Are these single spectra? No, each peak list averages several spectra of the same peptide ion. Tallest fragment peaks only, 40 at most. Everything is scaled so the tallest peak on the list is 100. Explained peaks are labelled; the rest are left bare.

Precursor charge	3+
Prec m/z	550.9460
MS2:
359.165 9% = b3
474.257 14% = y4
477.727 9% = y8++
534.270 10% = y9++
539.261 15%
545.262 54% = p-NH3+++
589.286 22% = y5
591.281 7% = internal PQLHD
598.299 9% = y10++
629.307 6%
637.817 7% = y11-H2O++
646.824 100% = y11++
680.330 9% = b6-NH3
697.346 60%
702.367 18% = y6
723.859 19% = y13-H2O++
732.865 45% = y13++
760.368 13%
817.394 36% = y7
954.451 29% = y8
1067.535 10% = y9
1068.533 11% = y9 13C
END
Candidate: WATPQLHDIDALDR
Probability: 99%
Alternative assignments: none
Mods: none
Explained intensity: 81%
Bond coverage: 9 of 13
Stretches of unproven order: A2-T3, A11-R14

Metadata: The sample derives from Zea mays. Method used for fragmentation: CID.